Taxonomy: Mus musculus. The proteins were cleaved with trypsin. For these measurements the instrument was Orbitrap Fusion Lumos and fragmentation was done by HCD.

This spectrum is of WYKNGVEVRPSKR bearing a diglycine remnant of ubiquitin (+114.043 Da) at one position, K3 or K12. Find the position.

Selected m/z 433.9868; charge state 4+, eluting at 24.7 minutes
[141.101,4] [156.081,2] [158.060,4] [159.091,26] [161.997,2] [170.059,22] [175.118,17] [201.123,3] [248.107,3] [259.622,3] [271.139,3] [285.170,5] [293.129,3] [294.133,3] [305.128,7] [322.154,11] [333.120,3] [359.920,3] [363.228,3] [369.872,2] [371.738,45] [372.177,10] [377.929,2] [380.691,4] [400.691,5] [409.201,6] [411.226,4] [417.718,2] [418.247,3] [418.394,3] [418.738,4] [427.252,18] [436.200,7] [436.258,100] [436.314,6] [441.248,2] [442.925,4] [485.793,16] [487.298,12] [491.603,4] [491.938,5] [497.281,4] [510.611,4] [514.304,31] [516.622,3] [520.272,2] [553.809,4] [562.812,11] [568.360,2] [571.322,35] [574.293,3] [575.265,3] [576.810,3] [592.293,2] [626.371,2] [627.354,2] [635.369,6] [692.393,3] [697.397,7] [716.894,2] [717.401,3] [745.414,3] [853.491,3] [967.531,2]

The site is K3, that is, WYK[+114.0429]NGVEVRPSKR. The assignment to K3 agrees with y6(2+) at 371.738, y7(2+) at 436.258 and y9(2+) at 514.304, while the assignment to K12 does not.

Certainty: firm, 99%
Peak annotations:
- 159.091: imm(W)
- 175.118: y1
- 271.139: NGV internal
- 322.154: a2
- 363.228: y6-17(2+)
- 371.738: y6(2+)
- 427.252: y7-18(2+)
- 436.258: y7(2+)
- 485.793: y8(2+)
- 487.298: y4
- 514.304: y9(2+)
- 520.272: b12(3+)
- 562.812: y10-17(2+)
- 571.322: y10(2+)
- 575.265: b3-17
- 592.293: b3
- 626.371: y5-17
- 692.393: y11(2+)
- 853.491: y7-18